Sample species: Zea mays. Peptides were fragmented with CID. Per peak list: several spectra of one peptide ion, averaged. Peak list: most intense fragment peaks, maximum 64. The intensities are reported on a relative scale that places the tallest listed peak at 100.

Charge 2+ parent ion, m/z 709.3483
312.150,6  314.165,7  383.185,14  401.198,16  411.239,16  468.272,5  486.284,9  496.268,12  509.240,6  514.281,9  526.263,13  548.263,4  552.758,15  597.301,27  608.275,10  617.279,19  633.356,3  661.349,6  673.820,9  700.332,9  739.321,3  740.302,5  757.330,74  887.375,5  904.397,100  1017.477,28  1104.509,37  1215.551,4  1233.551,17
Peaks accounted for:
- b3, 314.165
- b4-H2O, 383.185
- b4, 401.198
- y3, 411.239
- a5, 486.284
- b5-H2O, 496.268
- y8^2+, 509.240
- b5, 514.281
- y4, 526.263
- y9^2+, 552.758
- y5, 597.301
- y10-H2O^2+, 608.275
- y10^2+, 617.279
- a6, 633.356
- b6, 661.349
- y11^2+, 673.820
- precursor-H2O^2+, 700.332
- y6-H2O, 739.321
- y6-NH3, 740.302
- y6, 757.330
- y7-NH3, 887.375
- y7, 904.397
- y8, 1017.477
- y9, 1104.509
- y10-H2O, 1215.551
- y10, 1233.551
Suggested sequence: ALESLFC(cam)ADHVR
Est. probability: 99%
Calculated monoisotopic mass: 1416.6820 Da
Matched intensity: 97%
Residues whose order the peaks leave open: H10-R12